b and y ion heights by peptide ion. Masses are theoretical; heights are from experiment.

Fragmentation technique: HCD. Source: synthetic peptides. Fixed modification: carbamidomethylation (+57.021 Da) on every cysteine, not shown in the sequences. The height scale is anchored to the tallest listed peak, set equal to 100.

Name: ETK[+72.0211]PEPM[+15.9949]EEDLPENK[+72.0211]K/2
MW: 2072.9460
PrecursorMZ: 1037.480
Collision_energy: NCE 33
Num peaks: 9
147.1128 13 y1+
347.2289 24 y2+
431.2137 36 b3+
461.2718 21 y3+
687.3672 100 y5+
709.3294 38 y11++
800.4512 37 y6+
822.3771 19 y13++
1417.6515 51 y11+

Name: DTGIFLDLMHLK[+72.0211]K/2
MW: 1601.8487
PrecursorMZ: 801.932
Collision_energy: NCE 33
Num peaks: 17
147.1128 41 y1+
217.0819 24 b2+
274.1034 61 b3+
347.2289 37 y2+
387.1874 31 b4+
460.3130 23 y3+
534.2559 15 b5+
535.3074 43 y8++
597.3719 43 y4+
608.8416 15 y9++
728.4124 24 y5+
841.4964 23 y6+
956.5234 56 y7+
1069.6074 55 y8+
1143.5503 12 b10+
1216.6758 100 y9+
1386.7814 9 y11+

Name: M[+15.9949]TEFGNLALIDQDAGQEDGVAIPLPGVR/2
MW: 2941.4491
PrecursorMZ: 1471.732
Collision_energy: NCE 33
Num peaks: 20
175.1190 11 y1+
249.0903 9 b2+
378.1329 7 b3+
428.2616 37 y4+
525.2014 2 b4+
638.3984 100 y6+
696.2657 3 b6+
751.4825 12 y7+
809.3498 5 b7+
822.5196 16 y8+
880.3869 3 b8+
978.6095 26 y10+
1093.6365 7 y11+
1222.6790 5 y12+
1407.7590 6 y14+
1478.7961 8 y15+
1593.8231 3 y16+
1721.8817 5 y17+
1836.9087 6 y18+
1949.9927 3 y19+

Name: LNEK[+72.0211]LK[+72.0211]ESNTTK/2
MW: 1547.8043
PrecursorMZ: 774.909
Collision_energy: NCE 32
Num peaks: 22
147.1128 15 y1+
228.1343 59 b2+
248.1605 17 y2+
349.2082 12 y3+
357.1768 42 b3+
440.2245 4 y7++
463.2511 14 y4+
496.7666 7 y8++
500.2715 1 b7++
550.2831 64 y5+
557.2930 37 b4+
596.8246 16 y9++
670.3770 12 b5+
679.3257 69 y6+
718.3674 2 y11++
870.4931 4 b6+
879.4418 100 y7+
992.5259 83 y8+
999.5357 5 b7+
1192.6420 39 y9+
1321.6846 28 y10+
1435.7275 2 y11+

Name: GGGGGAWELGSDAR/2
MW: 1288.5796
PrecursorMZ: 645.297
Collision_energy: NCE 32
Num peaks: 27
115.0502 8 b2+
172.0717 16 b3+
175.1190 18 y1+
229.0931 17 b4+
246.1561 87 y2+
286.1146 33 b5+
357.1517 35 b6+
361.1830 6 y3+
448.2150 10 y4+
467.2249 5 y8++
502.7434 1 y9++
505.2365 89 y5+
543.2310 17 b7+
588.2756 1 y12++
616.7864 1 y13++
618.3206 84 y6+
672.2736 8 b8+
747.3632 97 y7+
785.3577 3 b9+
842.3792 1 b10+
929.4112 1 b11+
933.4424 100 y8+
1004.4796 22 y9+
1044.4381 1 b12+
1061.5011 11 y10+
1118.5225 4 y11+
1175.5439 1 y12+

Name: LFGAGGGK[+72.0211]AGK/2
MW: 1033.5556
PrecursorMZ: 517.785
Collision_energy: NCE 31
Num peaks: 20
147.1128 42 y1+
204.1343 6 y2+
261.1598 20 b2+
275.1714 11 y3+
318.1812 20 b3+
323.6796 1 y7++
359.1981 5 y8++
380.7030 1 b8++
389.2183 3 b4+
416.2216 2 b9++
444.7323 1 b10++
461.2431 4 y10++
475.2875 2 y4+
532.3090 3 y5+
589.3304 10 y6+
646.3519 33 y7+
717.3890 9 y8+
774.4105 100 y9+
831.4359 1 b9+
921.4789 12 y10+

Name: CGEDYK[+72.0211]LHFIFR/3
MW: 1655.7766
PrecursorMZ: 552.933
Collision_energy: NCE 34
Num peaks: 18
175.1190 24 y1+
218.0594 1 b2+
322.1874 24 y2+
360.2030 30 y5++
416.7451 9 y6++
435.2714 29 y3+
516.8031 34 y7++
582.3398 78 y4+
598.3348 33 y8++
655.8482 25 y9++
719.3987 100 y5+
741.8397 1 b11++
748.8802 19 y11++
832.4828 76 y6+
938.3924 1 b7+
1032.5989 23 y7+
1195.6622 6 y8+
1310.6892 4 y9+

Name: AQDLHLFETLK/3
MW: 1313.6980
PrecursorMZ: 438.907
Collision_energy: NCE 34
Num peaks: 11
147.1128 100 y1+
200.1030 9 b2+
260.1969 69 y2+
361.2445 12 y3+
444.2529 17 y7++
490.2871 13 y4+
558.3084 7 y9++
565.2729 5 b5+
637.3555 26 y5+
750.4396 32 y6+
887.4985 9 y7+

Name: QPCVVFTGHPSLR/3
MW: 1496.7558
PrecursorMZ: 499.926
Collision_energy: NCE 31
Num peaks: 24
175.1190 27 y1+
226.1186 4 b2+
236.6475 6 y4++
288.2030 7 y2+
305.1770 16 y5++
333.6877 9 y6++
375.2350 20 y3+
384.2116 16 y7++
457.7458 25 y8++
472.2878 100 y4+
485.2177 1 b4+
507.2800 30 y9++
513.7449 1 b9++
556.8142 5 y10++
605.7873 1 b11++
609.3467 9 y5+
636.8295 1 y11++
662.3293 1 b12++
666.3682 18 y6+
685.3559 23 y12++
767.4158 29 y7+
914.4843 18 y8+
1013.5527 5 y9+
1026.4825 1 b9+